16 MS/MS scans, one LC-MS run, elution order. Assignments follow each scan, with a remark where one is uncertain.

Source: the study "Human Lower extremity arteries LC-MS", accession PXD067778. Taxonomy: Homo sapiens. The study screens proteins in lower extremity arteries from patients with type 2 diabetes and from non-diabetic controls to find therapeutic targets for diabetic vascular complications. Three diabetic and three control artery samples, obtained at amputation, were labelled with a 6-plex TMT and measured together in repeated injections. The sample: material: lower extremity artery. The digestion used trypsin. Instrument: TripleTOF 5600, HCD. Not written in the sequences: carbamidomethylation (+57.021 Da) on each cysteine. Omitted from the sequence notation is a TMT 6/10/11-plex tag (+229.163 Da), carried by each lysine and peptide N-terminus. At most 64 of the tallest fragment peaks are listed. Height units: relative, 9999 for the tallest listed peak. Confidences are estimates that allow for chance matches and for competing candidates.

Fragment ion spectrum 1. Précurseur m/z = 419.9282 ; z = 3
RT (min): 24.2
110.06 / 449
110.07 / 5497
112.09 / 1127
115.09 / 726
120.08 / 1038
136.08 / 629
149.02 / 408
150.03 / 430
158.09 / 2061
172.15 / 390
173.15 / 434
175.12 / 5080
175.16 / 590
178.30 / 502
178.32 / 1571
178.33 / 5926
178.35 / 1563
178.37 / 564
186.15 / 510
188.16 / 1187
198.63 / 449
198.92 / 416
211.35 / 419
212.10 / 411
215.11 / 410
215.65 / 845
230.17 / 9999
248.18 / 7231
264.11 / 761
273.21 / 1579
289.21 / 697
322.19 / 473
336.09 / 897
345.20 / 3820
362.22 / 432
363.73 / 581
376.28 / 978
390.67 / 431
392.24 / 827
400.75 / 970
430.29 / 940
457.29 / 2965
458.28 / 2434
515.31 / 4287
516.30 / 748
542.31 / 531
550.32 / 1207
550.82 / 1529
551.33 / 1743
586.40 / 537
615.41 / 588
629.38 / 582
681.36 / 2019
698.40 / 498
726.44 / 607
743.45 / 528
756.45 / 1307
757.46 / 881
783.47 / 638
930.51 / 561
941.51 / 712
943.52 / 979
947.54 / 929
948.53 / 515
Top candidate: DIGPNKR - 50%
Peak assignments:
110.06 / 449 "?"
110.07 / 5497 "?"
112.09 / 1127 "R-NH3 immonium"
115.09 / 726 "?"
120.08 / 1038 "?"
136.08 / 629 "?"
149.02 / 408 "?"
150.03 / 430 "?"
158.09 / 2061 "y_1-NH3"
172.15 / 390 "?"
173.15 / 434 "?"
175.12 / 5080 "y_1"
175.16 / 590 "?"
178.30 / 502 "?"
178.32 / 1571 "?"
178.33 / 5926 "?"
178.35 / 1563 "?"
178.37 / 564 "?"
186.15 / 510 "?"
188.16 / 1187 "?"
198.63 / 449 "?"
198.92 / 416 "?"
211.35 / 419 "?"
212.10 / 411 "?"
215.11 / 410 "?"
215.65 / 845 "?"
230.17 / 9999 "tag ion"
248.18 / 7231 "?"
264.11 / 761 "?"
273.21 / 1579 "?"
289.21 / 697 "?"
322.19 / 473 "?"
336.09 / 897 "?"
345.20 / 3820 "b_1"
362.22 / 432 "?"
363.73 / 581 "y_4-NH3^2"
376.28 / 978 "?"
390.67 / 431 "?"
392.24 / 827 "y_5-NH3^2"
400.75 / 970 "y_5^2"
430.29 / 940 "a_2"
457.29 / 2965 "y_6^2"
458.28 / 2434 "b_2"
515.31 / 4287 "b_3"
516.30 / 748 "?"
542.31 / 531 "?"
550.32 / 1207 "?"
550.82 / 1529 "?"
551.33 / 1743 "?"
586.40 / 537 "?"
615.41 / 588 "?"
629.38 / 582 "y_3-NH3"
681.36 / 2019 "?"
698.40 / 498 "?"
726.44 / 607 "y_4-NH3"
743.45 / 528 "?"
756.45 / 1307 "?"
757.46 / 881 "?"
783.47 / 638 "y_5-NH3"
930.51 / 561 "?"
941.51 / 712 "?"
943.52 / 979 "?"
947.54 / 929 "?"
948.53 / 515 "?"

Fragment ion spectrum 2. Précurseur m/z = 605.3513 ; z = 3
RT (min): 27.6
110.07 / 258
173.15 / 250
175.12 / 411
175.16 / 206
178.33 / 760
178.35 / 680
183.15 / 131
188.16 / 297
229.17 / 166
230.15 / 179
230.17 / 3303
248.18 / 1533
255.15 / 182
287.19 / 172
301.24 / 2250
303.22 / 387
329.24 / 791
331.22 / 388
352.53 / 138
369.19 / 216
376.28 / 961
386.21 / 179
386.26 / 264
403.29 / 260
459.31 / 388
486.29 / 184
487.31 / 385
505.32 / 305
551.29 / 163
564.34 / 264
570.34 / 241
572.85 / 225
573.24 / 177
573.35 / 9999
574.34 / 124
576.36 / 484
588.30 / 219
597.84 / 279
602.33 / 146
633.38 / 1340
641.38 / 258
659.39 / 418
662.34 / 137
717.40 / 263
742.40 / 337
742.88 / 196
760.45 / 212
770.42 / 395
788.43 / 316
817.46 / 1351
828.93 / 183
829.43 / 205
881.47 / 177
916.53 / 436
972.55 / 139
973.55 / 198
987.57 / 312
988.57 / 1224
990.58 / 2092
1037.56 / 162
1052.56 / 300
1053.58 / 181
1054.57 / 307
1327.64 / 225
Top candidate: no peptide assigned

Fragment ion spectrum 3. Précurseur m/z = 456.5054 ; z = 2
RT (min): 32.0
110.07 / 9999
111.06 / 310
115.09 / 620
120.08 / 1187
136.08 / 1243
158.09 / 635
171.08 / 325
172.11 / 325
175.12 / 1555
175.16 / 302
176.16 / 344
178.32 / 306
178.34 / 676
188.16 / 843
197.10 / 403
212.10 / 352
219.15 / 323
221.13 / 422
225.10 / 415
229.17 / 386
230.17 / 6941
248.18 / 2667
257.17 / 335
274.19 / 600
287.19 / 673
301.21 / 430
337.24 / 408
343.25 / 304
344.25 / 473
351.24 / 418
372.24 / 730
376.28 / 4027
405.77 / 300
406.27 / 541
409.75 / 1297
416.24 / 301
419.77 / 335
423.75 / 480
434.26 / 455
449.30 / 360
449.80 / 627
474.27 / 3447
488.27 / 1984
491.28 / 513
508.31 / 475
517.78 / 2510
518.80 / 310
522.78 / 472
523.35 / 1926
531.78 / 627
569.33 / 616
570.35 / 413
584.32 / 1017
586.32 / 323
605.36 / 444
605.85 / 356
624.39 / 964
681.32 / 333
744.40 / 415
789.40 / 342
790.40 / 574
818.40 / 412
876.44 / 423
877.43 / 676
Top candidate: none found

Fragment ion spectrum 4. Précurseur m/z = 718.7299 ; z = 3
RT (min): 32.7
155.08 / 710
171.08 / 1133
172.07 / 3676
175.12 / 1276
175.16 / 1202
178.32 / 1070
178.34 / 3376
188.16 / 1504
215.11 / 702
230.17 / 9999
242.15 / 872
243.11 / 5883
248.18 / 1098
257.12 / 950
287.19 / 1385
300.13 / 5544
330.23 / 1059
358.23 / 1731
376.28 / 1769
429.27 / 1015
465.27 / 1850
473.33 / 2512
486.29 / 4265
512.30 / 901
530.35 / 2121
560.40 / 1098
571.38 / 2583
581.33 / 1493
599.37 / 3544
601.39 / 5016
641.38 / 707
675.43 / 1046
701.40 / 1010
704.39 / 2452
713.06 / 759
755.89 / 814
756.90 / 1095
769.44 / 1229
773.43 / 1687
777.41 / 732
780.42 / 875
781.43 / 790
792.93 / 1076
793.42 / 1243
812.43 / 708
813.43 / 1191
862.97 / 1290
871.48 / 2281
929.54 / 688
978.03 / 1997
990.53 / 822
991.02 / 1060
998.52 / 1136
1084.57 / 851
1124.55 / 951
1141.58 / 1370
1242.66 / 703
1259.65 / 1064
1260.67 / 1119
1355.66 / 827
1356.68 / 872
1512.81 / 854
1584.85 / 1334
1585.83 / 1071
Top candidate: GAPGNRGFPGQDGLAGPK - 70%
Peak assignments:
155.08 / 710 "?"
171.08 / 1133 "?"
172.07 / 3676 "?"
175.12 / 1276 "?"
175.16 / 1202 "?"
178.32 / 1070 "?"
178.34 / 3376 "?"
188.16 / 1504 "?"
215.11 / 702 "?"
230.17 / 9999 "tag ion"
242.15 / 872 "?"
243.11 / 5883 "?"
248.18 / 1098 "?"
257.12 / 950 "?"
287.19 / 1385 "b_1"
300.13 / 5544 "?"
330.23 / 1059 "a_2"
358.23 / 1731 "b_2"
376.28 / 1769 "y_1"
429.27 / 1015 "?"
465.27 / 1850 "?"
473.33 / 2512 "y_2"
486.29 / 4265 "?"
512.30 / 901 "b_4"
530.35 / 2121 "y_3"
560.40 / 1098 "?"
571.38 / 2583 "?"
581.33 / 1493 "?"
599.37 / 3544 "?"
601.39 / 5016 "y_4"
641.38 / 707 "?"
675.43 / 1046 "?"
701.40 / 1010 "?"
704.39 / 2452 "?"
713.06 / 759 "p-NH3^3"
755.89 / 814 "?"
756.90 / 1095 "?"
769.44 / 1229 "?"
773.43 / 1687 "?"
777.41 / 732 "b_14^2"
780.42 / 875 "?"
781.43 / 790 "?"
792.93 / 1076 "?"
793.42 / 1243 "?"
812.43 / 708 "?"
813.43 / 1191 "?"
862.97 / 1290 "?"
871.48 / 2281 "?"
929.54 / 688 "?"
978.03 / 1997 "?"
990.53 / 822 "?"
991.02 / 1060 "?"
998.52 / 1136 "?"
1084.57 / 851 "?"
1124.55 / 951 "?"
1141.58 / 1370 "?"
1242.66 / 703 "?"
1259.65 / 1064 "?"
1260.67 / 1119 "?"
1355.66 / 827 "?"
1356.68 / 872 "?"
1512.81 / 854 "?"
1584.85 / 1334 "?"
1585.83 / 1071 "?"

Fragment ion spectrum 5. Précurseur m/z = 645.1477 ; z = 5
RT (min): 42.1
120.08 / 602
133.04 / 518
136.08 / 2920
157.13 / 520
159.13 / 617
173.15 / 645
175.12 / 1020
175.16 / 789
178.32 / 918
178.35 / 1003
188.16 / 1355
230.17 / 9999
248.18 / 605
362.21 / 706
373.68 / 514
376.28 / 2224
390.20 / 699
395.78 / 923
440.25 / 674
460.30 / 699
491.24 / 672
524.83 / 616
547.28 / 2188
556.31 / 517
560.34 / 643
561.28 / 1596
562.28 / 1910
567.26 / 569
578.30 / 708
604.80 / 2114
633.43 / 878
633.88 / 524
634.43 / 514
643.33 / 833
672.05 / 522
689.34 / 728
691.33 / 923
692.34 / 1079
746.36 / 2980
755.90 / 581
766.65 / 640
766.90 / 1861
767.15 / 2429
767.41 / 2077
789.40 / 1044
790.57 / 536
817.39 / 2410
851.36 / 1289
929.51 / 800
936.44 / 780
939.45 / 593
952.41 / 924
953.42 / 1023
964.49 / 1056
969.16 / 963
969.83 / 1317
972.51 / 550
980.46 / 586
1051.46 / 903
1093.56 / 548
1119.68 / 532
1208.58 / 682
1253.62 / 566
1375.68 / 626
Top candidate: no peptide assigned

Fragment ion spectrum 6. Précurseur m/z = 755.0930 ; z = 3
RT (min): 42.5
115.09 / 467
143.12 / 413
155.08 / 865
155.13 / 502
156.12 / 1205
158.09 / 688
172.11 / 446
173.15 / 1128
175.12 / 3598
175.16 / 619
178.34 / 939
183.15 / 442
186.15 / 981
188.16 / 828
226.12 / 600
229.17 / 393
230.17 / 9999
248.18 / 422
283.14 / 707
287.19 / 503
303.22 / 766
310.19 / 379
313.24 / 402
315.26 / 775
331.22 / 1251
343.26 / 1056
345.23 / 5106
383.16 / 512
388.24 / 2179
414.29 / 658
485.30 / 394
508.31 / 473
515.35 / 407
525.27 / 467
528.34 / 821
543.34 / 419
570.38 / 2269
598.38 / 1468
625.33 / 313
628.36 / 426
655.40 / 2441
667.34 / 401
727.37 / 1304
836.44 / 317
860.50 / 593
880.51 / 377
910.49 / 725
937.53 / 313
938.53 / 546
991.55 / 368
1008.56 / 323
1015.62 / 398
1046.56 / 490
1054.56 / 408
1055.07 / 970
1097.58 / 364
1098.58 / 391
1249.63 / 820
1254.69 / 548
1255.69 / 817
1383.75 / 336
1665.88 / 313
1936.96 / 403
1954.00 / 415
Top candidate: GTAAGPPVEERFRQLHLR - 70%
Peak assignments:
115.09 / 467 "?"
143.12 / 413 "?"
155.08 / 865 "?"
155.13 / 502 "?"
156.12 / 1205 "?"
158.09 / 688 "y_1-NH3"
172.11 / 446 "?"
173.15 / 1128 "?"
175.12 / 3598 "y_1"
175.16 / 619 "?"
178.34 / 939 "?"
183.15 / 442 "?"
186.15 / 981 "?"
188.16 / 828 "?"
226.12 / 600 "?"
229.17 / 393 "?"
230.17 / 9999 "tag ion"
248.18 / 422 "?"
283.14 / 707 "?"
287.19 / 503 "b_1"
303.22 / 766 "?"
310.19 / 379 "?"
313.24 / 402 "?"
315.26 / 775 "?"
331.22 / 1251 "?"
343.26 / 1056 "?"
345.23 / 5106 "?"
383.16 / 512 "?"
388.24 / 2179 "b_2"
414.29 / 658 "?"
485.30 / 394 "y_7^2"
508.31 / 473 "?"
515.35 / 407 "?"
525.27 / 467 "?"
528.34 / 821 "?"
543.34 / 419 "?"
570.38 / 2269 "?"
598.38 / 1468 "?"
625.33 / 313 "?"
628.36 / 426 "?"
655.40 / 2441 "?"
667.34 / 401 "?"
727.37 / 1304 "?"
836.44 / 317 "?"
860.50 / 593 "?"
880.51 / 377 "b_8"
910.49 / 725 "?"
937.53 / 313 "?"
938.53 / 546 "y_16^2"
991.55 / 368 "b_9-H2O"
1008.56 / 323 "?"
1015.62 / 398 "?"
1046.56 / 490 "?"
1054.56 / 408 "?"
1055.07 / 970 "?"
1097.58 / 364 "?"
1098.58 / 391 "?"
1249.63 / 820 "?"
1254.69 / 548 "y_9"
1255.69 / 817 "y_9 M+1"
1383.75 / 336 "y_10"
1665.88 / 313 "?"
1936.96 / 403 "?"
1954.00 / 415 "?"

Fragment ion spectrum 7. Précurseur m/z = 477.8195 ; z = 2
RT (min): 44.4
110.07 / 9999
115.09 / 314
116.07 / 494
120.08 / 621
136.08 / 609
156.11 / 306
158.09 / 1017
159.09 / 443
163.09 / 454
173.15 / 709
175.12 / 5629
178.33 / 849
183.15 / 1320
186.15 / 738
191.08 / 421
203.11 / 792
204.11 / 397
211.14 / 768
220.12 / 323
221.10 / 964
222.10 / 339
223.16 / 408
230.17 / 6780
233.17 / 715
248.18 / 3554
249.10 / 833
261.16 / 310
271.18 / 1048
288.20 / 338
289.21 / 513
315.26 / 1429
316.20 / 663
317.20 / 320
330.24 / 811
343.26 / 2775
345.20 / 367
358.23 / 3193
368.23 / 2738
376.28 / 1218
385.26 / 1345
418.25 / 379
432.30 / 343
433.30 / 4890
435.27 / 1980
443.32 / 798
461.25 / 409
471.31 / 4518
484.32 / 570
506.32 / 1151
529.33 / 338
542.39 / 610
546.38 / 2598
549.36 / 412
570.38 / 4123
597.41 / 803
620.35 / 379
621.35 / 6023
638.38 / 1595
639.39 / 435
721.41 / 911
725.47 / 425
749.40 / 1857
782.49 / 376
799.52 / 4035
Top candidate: GALVPIR - 20%; GAVLPIR - 10%
Peak assignments (first sequence):
110.07 / 9999 "?"
115.09 / 314 "?"
116.07 / 494 "?"
120.08 / 621 "?"
136.08 / 609 "?"
156.11 / 306 "?"
158.09 / 1017 "y_1-NH3"
159.09 / 443 "?"
163.09 / 454 "?"
173.15 / 709 "?"
175.12 / 5629 "y_1"
178.33 / 849 "?"
183.15 / 1320 "?"
186.15 / 738 "?"
191.08 / 421 "?"
203.11 / 792 "?"
204.11 / 397 "?"
211.14 / 768 "?"
220.12 / 323 "?"
221.10 / 964 "?"
222.10 / 339 "?"
223.16 / 408 "?"
230.17 / 6780 "tag ion"
233.17 / 715 "?"
248.18 / 3554 "?"
249.10 / 833 "?"
261.16 / 310 "?"
271.18 / 1048 "y_2-NH3"
288.20 / 338 "y_2"
289.21 / 513 "?"
315.26 / 1429 "?"
316.20 / 663 "?"
317.20 / 320 "?"
330.24 / 811 "a_2"
343.26 / 2775 "?"
345.20 / 367 "?"
358.23 / 3193 "b_2"
368.23 / 2738 "y_3-NH3"
376.28 / 1218 "?"
385.26 / 1345 "y_3"
418.25 / 379 "?"
432.30 / 343 "?"
433.30 / 4890 "?"
435.27 / 1980 "?"
443.32 / 798 "a_3"
461.25 / 409 "?"
471.31 / 4518 "b_3"
484.32 / 570 "y_4"
506.32 / 1151 "?"
529.33 / 338 "?"
542.39 / 610 "a_4"
546.38 / 2598 "?"
549.36 / 412 "?"
570.38 / 4123 "b_4"
597.41 / 803 "y_5"
620.35 / 379 "?"
621.35 / 6023 "?"
638.38 / 1595 "?"
639.39 / 435 "?"
721.41 / 911 "?"
725.47 / 425 "?"
749.40 / 1857 "?"
782.49 / 376 "?"
799.52 / 4035 "?"

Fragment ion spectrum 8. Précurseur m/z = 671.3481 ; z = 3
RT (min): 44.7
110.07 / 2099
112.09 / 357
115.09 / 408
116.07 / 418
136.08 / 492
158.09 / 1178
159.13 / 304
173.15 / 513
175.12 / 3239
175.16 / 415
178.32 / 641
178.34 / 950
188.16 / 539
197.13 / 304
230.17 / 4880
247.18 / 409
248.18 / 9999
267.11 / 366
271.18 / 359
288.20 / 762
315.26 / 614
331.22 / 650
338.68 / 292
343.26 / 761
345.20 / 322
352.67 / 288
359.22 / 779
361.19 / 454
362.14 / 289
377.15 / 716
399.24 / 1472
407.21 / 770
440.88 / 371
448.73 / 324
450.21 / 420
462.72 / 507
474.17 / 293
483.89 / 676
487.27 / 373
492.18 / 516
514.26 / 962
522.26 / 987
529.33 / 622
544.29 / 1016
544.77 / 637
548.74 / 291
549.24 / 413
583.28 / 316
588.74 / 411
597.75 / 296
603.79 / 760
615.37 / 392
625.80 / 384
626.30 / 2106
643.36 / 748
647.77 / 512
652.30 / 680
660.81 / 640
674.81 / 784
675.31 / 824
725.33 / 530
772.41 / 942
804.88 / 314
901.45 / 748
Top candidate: no reliable match

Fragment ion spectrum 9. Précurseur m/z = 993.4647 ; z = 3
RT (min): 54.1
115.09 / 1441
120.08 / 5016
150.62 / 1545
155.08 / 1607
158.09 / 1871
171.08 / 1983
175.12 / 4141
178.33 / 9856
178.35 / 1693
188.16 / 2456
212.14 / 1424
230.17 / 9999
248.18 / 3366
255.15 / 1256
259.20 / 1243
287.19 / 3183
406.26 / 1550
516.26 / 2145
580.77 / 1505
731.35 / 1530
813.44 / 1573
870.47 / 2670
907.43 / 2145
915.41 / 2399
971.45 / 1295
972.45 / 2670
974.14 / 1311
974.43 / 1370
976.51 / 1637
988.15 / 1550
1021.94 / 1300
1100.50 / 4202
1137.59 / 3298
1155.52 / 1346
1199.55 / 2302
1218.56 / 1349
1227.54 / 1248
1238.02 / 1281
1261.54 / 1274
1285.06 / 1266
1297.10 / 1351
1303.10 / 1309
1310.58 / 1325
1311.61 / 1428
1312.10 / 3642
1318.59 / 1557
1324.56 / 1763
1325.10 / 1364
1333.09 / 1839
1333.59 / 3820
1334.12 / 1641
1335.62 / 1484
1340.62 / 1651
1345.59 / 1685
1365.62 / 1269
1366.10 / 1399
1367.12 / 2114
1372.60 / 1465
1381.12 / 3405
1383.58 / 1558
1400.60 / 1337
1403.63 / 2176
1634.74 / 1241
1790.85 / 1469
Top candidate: no reliable match

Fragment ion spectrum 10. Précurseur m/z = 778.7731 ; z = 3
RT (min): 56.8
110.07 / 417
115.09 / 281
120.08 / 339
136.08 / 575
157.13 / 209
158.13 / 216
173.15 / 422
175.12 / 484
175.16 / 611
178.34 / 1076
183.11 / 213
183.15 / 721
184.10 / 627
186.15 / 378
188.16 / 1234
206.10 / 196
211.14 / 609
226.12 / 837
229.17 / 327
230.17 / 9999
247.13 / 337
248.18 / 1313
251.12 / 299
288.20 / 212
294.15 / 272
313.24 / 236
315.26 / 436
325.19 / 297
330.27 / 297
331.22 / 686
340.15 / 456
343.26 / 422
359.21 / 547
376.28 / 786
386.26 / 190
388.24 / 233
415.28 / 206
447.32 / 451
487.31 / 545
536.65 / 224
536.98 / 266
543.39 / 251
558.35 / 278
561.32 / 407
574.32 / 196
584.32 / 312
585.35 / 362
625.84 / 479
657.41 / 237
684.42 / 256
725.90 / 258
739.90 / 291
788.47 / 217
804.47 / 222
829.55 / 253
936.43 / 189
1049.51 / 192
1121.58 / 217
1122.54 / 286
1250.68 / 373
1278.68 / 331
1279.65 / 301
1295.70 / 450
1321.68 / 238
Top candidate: INNLTVSLEMEKESLR - 45%
Peak assignments:
110.07 / 417 "?"
115.09 / 281 "?"
120.08 / 339 "?"
136.08 / 575 "?"
157.13 / 209 "?"
158.13 / 216 "?"
173.15 / 422 "?"
175.12 / 484 "y_1"
175.16 / 611 "?"
178.34 / 1076 "?"
183.11 / 213 "?"
183.15 / 721 "?"
184.10 / 627 "?"
186.15 / 378 "?"
188.16 / 1234 "?"
206.10 / 196 "?"
211.14 / 609 "?"
226.12 / 837 "?"
229.17 / 327 "?"
230.17 / 9999 "tag ion"
247.13 / 337 "?"
248.18 / 1313 "?"
251.12 / 299 "?"
288.20 / 212 "y_2"
294.15 / 272 "?"
313.24 / 236 "?"
315.26 / 436 "a_1"
325.19 / 297 "?"
330.27 / 297 "?"
331.22 / 686 "?"
340.15 / 456 "?"
343.26 / 422 "b_1"
359.21 / 547 "?"
376.28 / 786 "?"
386.26 / 190 "?"
388.24 / 233 "?"
415.28 / 206 "?"
447.32 / 451 "?"
487.31 / 545 "?"
536.65 / 224 "?"
536.98 / 266 "?"
543.39 / 251 "?"
558.35 / 278 "?"
561.32 / 407 "y_7^2"
574.32 / 196 "?"
584.32 / 312 "?"
585.35 / 362 "?"
625.84 / 479 "y_8^2"
657.41 / 237 "?"
684.42 / 256 "b_4"
725.90 / 258 "y_10^2"
739.90 / 291 "?"
788.47 / 217 "?"
804.47 / 222 "?"
829.55 / 253 "?"
936.43 / 189 "?"
1049.51 / 192 "?"
1121.58 / 217 "?"
1122.54 / 286 "?"
1250.68 / 373 "y_8"
1278.68 / 331 "?"
1279.65 / 301 "?"
1295.70 / 450 "?"
1321.68 / 238 "?"

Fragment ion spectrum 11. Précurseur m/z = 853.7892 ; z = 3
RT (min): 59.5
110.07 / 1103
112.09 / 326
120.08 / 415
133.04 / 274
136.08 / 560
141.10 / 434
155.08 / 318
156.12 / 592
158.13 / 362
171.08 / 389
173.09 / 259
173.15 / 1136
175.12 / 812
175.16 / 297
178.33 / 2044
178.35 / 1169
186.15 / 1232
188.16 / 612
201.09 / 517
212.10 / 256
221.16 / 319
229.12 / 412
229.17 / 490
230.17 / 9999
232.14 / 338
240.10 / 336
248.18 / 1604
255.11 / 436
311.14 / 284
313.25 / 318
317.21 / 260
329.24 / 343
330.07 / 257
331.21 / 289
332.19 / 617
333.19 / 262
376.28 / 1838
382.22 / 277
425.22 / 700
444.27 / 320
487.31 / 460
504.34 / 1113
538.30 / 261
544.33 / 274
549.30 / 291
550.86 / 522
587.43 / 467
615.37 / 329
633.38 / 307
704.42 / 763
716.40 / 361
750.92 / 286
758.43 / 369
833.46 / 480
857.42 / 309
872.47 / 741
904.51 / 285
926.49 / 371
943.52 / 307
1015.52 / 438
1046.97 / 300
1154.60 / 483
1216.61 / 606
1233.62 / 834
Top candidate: no reliable match

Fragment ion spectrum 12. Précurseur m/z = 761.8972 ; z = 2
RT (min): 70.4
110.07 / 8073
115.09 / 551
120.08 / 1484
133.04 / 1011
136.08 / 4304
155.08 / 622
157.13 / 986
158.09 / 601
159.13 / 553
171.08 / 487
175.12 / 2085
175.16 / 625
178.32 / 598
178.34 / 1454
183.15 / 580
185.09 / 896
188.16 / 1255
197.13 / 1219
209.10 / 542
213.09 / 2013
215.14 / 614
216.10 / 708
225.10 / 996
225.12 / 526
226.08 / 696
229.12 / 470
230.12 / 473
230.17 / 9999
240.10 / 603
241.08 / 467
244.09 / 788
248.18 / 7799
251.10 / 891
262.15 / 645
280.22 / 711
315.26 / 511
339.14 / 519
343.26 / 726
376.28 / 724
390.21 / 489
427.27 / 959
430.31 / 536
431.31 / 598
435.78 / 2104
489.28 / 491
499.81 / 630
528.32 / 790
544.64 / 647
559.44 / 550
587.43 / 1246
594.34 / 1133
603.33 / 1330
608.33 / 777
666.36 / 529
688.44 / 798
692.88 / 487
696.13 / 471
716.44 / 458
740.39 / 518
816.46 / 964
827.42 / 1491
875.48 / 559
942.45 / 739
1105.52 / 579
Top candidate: no reliable match

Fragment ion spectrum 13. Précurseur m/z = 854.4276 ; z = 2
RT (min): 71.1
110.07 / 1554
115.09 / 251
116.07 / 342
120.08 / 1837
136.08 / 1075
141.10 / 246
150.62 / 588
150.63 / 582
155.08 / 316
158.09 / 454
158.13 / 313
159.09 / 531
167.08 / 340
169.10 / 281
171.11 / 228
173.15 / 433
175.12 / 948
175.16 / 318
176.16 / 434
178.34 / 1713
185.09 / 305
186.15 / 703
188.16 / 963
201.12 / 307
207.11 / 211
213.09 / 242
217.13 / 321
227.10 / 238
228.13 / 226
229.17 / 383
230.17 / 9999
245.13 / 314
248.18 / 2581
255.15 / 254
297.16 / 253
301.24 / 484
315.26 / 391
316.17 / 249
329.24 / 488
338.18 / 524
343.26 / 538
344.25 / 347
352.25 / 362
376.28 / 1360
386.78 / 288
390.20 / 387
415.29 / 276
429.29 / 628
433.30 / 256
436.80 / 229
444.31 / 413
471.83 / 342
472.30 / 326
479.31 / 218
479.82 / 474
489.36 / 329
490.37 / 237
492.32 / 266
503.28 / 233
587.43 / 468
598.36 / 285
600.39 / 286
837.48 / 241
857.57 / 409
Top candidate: no peptide assigned

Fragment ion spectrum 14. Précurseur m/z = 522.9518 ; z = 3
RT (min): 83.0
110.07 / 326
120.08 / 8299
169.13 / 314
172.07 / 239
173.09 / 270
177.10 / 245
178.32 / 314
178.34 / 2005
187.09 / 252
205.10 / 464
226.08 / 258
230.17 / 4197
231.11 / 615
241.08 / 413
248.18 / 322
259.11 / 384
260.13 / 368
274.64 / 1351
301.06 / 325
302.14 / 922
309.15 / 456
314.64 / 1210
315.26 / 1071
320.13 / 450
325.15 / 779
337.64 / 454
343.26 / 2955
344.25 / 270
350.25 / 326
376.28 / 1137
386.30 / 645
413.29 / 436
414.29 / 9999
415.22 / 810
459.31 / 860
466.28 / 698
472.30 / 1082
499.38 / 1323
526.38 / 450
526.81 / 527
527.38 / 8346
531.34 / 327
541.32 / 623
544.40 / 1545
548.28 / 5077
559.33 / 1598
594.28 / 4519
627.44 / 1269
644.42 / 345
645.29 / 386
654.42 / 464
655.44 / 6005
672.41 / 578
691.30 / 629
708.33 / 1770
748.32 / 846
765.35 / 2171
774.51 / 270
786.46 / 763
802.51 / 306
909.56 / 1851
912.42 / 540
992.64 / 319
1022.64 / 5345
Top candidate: unknown

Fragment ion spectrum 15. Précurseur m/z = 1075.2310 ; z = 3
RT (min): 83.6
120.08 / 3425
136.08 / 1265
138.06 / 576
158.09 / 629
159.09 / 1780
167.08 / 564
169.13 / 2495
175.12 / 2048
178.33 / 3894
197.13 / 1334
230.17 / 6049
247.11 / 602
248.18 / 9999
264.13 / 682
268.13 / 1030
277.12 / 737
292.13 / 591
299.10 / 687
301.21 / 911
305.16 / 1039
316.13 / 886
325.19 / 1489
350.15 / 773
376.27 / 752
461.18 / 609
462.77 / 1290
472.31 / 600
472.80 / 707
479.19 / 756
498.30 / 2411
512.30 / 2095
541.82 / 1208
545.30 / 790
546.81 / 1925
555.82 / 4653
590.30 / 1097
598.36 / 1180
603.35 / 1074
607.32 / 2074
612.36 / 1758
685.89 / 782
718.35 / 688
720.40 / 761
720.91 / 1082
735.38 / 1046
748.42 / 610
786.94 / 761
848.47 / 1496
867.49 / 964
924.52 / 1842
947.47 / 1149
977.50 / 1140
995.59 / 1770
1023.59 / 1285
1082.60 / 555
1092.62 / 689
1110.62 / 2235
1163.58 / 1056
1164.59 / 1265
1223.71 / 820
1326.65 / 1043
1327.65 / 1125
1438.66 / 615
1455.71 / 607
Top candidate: unknown

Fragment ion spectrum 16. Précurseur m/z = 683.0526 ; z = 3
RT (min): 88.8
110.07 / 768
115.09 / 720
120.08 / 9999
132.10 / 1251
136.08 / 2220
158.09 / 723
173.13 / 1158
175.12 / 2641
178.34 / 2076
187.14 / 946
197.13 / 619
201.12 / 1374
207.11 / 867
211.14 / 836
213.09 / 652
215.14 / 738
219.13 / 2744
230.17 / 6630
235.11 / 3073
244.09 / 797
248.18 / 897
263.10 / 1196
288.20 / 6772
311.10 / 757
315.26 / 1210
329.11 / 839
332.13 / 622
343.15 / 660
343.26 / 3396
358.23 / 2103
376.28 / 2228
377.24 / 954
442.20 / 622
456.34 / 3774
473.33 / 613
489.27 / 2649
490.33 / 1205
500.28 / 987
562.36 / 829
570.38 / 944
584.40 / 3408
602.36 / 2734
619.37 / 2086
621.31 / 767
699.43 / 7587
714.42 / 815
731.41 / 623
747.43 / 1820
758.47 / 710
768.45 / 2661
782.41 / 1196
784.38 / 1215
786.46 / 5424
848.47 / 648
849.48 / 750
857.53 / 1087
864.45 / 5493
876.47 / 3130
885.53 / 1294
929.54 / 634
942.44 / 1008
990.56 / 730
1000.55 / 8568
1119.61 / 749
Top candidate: none found